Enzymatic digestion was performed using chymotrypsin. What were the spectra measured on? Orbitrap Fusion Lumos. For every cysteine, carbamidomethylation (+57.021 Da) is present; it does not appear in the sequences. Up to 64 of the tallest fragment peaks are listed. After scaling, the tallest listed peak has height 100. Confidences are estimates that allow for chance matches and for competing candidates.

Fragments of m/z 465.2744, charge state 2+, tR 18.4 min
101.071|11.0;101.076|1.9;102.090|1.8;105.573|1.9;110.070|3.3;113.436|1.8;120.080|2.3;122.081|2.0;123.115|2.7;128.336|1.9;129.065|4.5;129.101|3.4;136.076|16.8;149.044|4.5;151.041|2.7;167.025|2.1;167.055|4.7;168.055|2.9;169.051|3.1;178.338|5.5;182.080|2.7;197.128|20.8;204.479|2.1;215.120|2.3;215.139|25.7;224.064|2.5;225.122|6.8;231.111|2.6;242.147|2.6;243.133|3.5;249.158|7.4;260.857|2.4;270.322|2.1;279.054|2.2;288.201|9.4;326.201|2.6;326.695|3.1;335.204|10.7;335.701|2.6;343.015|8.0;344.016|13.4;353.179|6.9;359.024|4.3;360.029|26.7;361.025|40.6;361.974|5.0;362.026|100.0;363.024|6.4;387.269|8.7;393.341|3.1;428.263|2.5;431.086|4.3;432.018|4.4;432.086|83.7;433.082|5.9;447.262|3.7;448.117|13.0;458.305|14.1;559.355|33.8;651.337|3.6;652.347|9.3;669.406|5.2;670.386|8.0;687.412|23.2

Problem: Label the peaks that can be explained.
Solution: 288.201 is y2, 387.269 is y3, 458.305 is y4, 559.355 is y5, 687.412 is y6, 243.133 is b2, 669.406 is y6-H2O, 670.386 is y6-NH3, 335.204 is y6-H2O++, 225.122 is b2-H2O, 353.179 is b3-H2O, 215.139 is a2, 101.071 is immonium Q

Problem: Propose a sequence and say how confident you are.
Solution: EIQTAVRL 99%

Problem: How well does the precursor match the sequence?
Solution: The computed m/z is 465.2744; the error is therefore +0.1 ppm.

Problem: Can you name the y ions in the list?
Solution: y2, y3, y4, y5 and y6.

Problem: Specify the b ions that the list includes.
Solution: b2.